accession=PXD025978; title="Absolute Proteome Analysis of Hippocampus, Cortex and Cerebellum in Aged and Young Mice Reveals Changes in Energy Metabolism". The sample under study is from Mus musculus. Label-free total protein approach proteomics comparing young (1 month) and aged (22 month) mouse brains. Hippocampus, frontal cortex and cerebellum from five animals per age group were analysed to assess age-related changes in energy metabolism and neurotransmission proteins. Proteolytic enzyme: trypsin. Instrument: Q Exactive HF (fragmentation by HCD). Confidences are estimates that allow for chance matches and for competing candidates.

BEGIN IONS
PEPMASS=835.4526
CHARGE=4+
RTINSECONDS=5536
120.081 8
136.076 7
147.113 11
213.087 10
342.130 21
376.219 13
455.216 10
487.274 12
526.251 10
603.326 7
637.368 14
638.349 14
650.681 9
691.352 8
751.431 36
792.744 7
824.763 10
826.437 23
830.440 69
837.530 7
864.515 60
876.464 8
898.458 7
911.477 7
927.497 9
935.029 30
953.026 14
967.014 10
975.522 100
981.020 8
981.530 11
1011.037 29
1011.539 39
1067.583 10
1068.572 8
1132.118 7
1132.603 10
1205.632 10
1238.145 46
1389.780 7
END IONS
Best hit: GRPVPMLIPDELAPTYSLDTRSELPSSRLK
P(correct): 90%
Calculated mass: 3337.7704 Da | Precursor error: +3.3 ppm | Explained intensity: 66% | Bond coverage: 10 of 29 | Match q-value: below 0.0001 | Protein's organism: Mus musculus
Identified fragments:
975.522 → y17^2
864.515 → b8
1238.145 → y22^2
1011.539 → y18^2+i
751.431 → b7
1011.037 → y18^2
342.130 → internal-PDE
638.349 → b6
637.368 → y11^2
376.219 → b7^2
147.113 → y1
1067.583 → y19^2
526.251 → internal-PDELA
213.087 → internal-PD
967.014 → b18-H2O^2
1205.632 → b11
455.216 → internal-IPDE
650.681 → y17^3
876.464 → y15^2
1132.118 → y20^2
1389.780 → b13
136.076 → immonium Y
603.326 → b11^2